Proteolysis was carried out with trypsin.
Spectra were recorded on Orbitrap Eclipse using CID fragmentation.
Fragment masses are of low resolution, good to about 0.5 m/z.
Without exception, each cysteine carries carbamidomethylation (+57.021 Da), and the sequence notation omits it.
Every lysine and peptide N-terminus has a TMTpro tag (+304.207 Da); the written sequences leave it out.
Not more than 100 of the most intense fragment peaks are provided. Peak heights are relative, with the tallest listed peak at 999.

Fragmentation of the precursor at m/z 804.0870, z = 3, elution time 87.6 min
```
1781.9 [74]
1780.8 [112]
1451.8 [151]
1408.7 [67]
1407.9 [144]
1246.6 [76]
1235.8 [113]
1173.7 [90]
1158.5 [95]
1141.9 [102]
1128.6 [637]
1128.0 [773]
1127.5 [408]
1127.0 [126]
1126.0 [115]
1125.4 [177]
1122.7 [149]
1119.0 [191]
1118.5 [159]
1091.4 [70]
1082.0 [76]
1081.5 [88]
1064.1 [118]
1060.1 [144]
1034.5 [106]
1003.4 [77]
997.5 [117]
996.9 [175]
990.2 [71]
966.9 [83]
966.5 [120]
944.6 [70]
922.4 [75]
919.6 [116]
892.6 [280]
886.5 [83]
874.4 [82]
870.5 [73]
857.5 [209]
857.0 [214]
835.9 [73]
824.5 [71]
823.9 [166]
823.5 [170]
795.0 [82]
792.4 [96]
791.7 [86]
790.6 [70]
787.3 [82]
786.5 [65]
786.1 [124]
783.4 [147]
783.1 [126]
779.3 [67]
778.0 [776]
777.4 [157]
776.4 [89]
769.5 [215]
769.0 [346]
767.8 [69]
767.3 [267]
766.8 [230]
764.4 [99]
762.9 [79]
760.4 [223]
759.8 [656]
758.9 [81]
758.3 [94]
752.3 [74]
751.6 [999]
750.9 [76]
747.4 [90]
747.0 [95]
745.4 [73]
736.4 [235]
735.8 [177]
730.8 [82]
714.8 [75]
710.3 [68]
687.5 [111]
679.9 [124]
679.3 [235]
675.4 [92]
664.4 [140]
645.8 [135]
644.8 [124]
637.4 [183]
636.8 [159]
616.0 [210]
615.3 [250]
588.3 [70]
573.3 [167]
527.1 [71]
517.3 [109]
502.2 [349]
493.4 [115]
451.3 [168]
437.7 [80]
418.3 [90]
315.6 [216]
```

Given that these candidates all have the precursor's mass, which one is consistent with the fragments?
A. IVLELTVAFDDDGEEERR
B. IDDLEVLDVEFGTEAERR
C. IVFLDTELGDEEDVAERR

Answer: C
Matched b and y ion counts: 7 for A, 4 for B and 20 for C.

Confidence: 99%
Ions assigned: 418.3 is b1 | 502.2 is y8++ | 517.3 is b2 | 588.3 is y10++ | 644.8 is y11++ | 664.4 is b3 | 745.4 is y6 | 750.9 is y13-H2O++ | 759.8 is y13++ | 769.0 is b11++ | 777.4 is b4 | 857.5 is y7-NH3 | 874.4 is y7 | 892.6 is b5 | 996.9 is y17++ | 1003.4 is y8 | 1119.0 is b17++ | 1122.7 is b7 | 1235.8 is b8 | 1407.9 is b10 | 1408.7 is b10 M+1 | 1780.8 is b13 | 1781.9 is b13 M+1